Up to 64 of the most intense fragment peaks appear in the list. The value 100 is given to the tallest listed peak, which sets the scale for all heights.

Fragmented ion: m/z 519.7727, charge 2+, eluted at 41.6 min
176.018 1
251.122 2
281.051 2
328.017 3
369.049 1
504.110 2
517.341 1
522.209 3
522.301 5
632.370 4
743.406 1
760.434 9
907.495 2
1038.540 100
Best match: MFQDTLKR (very high, 99%)
Modified residues: none
Precursor mass error: -1.9 ppm
Backbone bonds with an ion: 4 of 7
Protein's organism: Pseudomonas fluorescens
Annotated peaks: 251.122 a2 | 517.341 y4 | 522.209 b4 | 632.370 y5 | 743.406 y6-NH3 | 760.434 y6 | 907.495 y7 | 1038.540 parent

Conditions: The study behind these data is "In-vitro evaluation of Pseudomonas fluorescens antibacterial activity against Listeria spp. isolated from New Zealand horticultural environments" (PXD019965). The sample was sourced from Pseudomonas fluorescens. Experimental condition: material: cells; medium: BHI broth; time: 24 h growth; extract: whole-cell lysate, tryptic digest. Enzymatic digestion was performed using trypsin. Spectra were acquired on TripleTOF 6600.